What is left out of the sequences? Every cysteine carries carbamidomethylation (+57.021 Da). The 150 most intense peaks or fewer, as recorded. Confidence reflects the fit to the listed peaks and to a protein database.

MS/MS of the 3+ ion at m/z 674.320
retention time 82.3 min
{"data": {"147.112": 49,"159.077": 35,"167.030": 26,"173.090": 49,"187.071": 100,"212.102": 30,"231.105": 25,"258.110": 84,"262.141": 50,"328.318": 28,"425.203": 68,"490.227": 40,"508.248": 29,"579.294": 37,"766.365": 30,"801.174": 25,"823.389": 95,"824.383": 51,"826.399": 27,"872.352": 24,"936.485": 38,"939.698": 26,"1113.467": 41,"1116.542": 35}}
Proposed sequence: ADALSMCGVAHEVAAIYDK
Match confidence: 90%
Calculated mass: 2019.9394 Da; Explained intensity: 41%; Cleavages seen: 6 of 18; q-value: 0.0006; Protein: Phenylalanine--tRNA ligase beta subunit (pheT, Q97S34); Location: 172-190; Taxon: Streptococcus pneumoniae; Observed mass: 2019.938 Da; Order not shown by the fragments: A1-D2, L4-H11, E12-I16
Ions assigned: 147.112 [y1], 159.077 [a2], 187.071 [b2], 258.110 [b3], 262.141 [y2], 425.203 [y3], 1113.467 [b11]

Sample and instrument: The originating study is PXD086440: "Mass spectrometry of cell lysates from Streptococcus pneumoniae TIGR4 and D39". The study's record names Streptococcus pneumoniae TIGR4 and Streptococcus pneumoniae D39. Sample details: strain: TIGR4; genotype: wild type; material: cell lysate; extract: size-exclusion fractions 4-5, >10 kDa, SDS-PAGE band. Protein digestion was performed with trypsin. Note that the instrument was Q Exactive HF.